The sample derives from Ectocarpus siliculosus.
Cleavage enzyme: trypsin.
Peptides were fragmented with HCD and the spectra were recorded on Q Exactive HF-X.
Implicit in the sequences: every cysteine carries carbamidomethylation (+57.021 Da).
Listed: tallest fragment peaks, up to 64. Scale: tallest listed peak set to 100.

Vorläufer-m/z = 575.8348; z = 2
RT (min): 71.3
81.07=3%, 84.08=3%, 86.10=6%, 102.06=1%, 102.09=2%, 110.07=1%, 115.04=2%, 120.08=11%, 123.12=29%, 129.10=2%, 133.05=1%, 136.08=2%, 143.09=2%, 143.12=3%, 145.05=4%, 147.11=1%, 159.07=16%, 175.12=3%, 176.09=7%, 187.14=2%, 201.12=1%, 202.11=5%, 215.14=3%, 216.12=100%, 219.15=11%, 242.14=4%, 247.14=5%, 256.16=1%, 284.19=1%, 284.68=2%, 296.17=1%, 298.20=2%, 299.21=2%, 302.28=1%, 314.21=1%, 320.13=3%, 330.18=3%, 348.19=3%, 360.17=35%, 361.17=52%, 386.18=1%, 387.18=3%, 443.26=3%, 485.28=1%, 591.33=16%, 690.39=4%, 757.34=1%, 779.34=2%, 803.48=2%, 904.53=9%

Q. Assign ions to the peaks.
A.
y1 +R	175.12
y5	591.33
y5++	296.17
y6 +V	690.39
y7 +L	803.48
y8 +T	904.53
b2 +FV	247.14
b3 +T	348.19
b3-H2O	330.18
a2	219.15
internal VTL	314.21
imm. L/I	86.10
imm. F	120.08

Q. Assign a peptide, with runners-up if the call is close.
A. FVTLVPATFR - secure, 99%